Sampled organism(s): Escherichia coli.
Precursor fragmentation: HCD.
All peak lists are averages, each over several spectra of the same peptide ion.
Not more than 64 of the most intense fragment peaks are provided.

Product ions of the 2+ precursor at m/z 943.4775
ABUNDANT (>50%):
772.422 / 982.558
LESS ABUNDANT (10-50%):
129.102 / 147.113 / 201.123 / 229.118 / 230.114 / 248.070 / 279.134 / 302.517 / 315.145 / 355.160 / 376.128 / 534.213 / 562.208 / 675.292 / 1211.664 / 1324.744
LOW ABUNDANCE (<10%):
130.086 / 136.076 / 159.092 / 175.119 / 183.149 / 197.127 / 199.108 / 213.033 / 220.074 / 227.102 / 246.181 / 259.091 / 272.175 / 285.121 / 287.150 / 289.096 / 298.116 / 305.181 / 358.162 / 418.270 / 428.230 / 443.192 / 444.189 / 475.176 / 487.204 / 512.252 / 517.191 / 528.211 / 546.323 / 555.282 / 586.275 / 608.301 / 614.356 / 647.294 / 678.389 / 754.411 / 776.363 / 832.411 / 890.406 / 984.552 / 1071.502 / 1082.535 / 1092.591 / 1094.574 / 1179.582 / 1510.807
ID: SC(+57.02)QWITQPIPEQLSAK
Assignment confidence: near certain
Not ruled out: none
Modifications: carbamidomethylation on C2 | Formula: C83H132N22O26S | Share of listed intensity explained: 75% | Bonds covered: 10 of 15 | Order not shown by the fragments: S1-C2, T6-Q7, P8-I9, P10-E11, S14-A15
Interpreted peaks: 147.113 (y1) | 305.181 (y3) | 418.270 (y4) | 546.323 (y5) | 772.422 (y7) | 982.558 (y9) | 1211.664 (y11) | 1324.744 (y12) | 1510.807 (y13) | 248.070 (b2) | 376.128 (b3) | 562.208 (b4) | 675.292 (b5) | 129.102 (y1-H2O) | 130.086 (y1-NH3) | 201.123 (y2-NH3) | 754.411 (y7-H2O) | 1092.591 (y10-H2O) | 220.074 (a2) | 534.213 (a4) | 647.294 (a5) | 199.108 (internal-PE-CO) | 227.102 (internal-PE) | 230.114 (internal-TQ) | 287.150 (internal-QW-CO) | 289.096 (internal-C(+57.02)Q) | 315.145 (internal-QW) | 355.160 (internal-PEQ) | 428.230 (internal-QWI) | 475.176 (internal-C(+57.02)QW) | 555.282 (internal-PEQLS) | 678.389 (internal-PIPEQL) | 159.092 (immonium W)